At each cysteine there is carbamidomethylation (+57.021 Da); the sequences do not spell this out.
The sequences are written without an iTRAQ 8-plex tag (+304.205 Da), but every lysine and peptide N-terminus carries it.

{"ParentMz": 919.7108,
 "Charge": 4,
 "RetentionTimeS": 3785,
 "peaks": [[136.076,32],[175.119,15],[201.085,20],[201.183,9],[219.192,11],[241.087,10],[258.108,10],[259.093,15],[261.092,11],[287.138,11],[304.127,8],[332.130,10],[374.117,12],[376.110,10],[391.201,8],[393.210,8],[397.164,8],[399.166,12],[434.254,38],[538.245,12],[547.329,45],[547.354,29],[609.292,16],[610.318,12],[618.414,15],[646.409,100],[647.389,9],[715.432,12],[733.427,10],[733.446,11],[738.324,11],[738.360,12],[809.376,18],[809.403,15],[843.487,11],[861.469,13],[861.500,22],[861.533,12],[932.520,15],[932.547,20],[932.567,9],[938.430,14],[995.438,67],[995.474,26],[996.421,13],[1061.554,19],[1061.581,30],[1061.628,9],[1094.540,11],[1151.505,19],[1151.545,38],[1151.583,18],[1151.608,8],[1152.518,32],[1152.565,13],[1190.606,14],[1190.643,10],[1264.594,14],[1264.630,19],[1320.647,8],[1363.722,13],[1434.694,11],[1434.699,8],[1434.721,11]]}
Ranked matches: {"ELVSQAEEEDMEALLGTYVIGVGEAEAFSER": 0.90}
Modified residues: only the fixed ones; Formula: C152[13C]7H251N38[15N]O58S; Monoisotopic mass: 3674.7816 Da; Precursor mass error: +8.8 ppm; Explained intensity: 55%; Bonds covered: 17 of 30; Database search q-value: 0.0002; Species: Arachis hypogaea
Ions assigned: Imm-Y = 136.076, y(1)+ = 175.119, internal GEA = 258.108, internal EE = 259.093, internal ME = 261.092, y(2)-NH3+ = 287.138, internal MEA = 332.130, y(3)+ = 391.201, b(1)+ = 434.254, b(2)+ = 547.329, y(5)+ = 609.292, a(3)+ = 618.414, b(3)+ = 646.409, b(4)-H2O+ = 715.432, b(4)+ = 733.446, y(7)+ = 809.376, b(5)-H2O+ = 843.487, b(5)+ = 861.500, b(6)+ = 932.547, y(8)+ = 938.430, y(9)+ = 995.438, b(7)+ = 1061.581, y(11)+ = 1151.545, b(8)+ = 1190.606, y(12)+ = 1264.630, b(10)+ = 1434.694

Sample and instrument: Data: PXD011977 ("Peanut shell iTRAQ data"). Species sampled: Arachis hypogaea. Recorded for this sample: run type: fraction series; material: shell; extract: high-pH reversed-phase peptide fraction; itraq channels: mixed treatment conditions. Proteolysis was carried out with trypsin. Source instrument: TripleTOF 5600.